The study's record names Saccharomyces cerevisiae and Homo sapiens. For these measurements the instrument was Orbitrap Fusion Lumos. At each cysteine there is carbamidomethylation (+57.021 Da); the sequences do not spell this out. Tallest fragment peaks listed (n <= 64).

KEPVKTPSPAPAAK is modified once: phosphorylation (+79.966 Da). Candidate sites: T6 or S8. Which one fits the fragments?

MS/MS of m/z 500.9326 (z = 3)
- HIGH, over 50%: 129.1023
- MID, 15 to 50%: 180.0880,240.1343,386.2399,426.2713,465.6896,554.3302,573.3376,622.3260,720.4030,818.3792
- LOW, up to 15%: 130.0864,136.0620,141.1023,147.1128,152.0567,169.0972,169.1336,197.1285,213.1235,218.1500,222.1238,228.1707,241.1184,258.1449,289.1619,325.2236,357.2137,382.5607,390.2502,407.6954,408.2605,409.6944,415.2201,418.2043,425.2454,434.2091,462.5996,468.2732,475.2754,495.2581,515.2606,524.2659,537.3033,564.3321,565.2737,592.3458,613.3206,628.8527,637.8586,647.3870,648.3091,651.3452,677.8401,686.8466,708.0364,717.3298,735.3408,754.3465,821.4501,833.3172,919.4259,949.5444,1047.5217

The evidence from y8(2+) at 409.6944 and y8 at 818.3792 fits S8 and not T6. The modification lies on S8, hence KEPVKTPS(ph)PAPAAK.

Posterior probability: 0.99
Annotation: 129.1023 is y1-H2O; 130.0864 is y1-NH3; 147.1128 is y1; 169.0972 is b3-H2O(2+); 169.1336 is int PV-CO; 197.1285 is int PV; 218.1500 is y2; 228.1707 is int VK; 240.1343 is b2-H2O; 241.1184 is b2-NH3; 258.1449 is b2; 325.2236 is int PVK; 386.2399 is y4; 409.6944 is y8(2+); 415.2201 is y12(3+); 425.2454 is b8-H3PO4(2+); 426.2713 is int PVKT; 468.2732 is p-H3PO4(3+); 475.2754 is y10-H3PO4(2+); 495.2581 is p-NH3(3+); 515.2606 is y10-H2O(2+); 524.2659 is y10(2+); 537.3033 is y6-NH3; 554.3302 is y6; 573.3376 is y12-H3PO4(2+); 613.3206 is y12-H2O(2+); 622.3260 is y12(2+); 628.8527 is b13-H3PO4(2+); 637.8586 is y13-H3PO4(2+); 677.8401 is b13(2+); 686.8466 is y13(2+); 720.4030 is y8-H3PO4; 818.3792 is y8; 821.4501 is y9-H3PO4; 919.4259 is y9; 949.5444 is y10-H3PO4; 1047.5217 is y10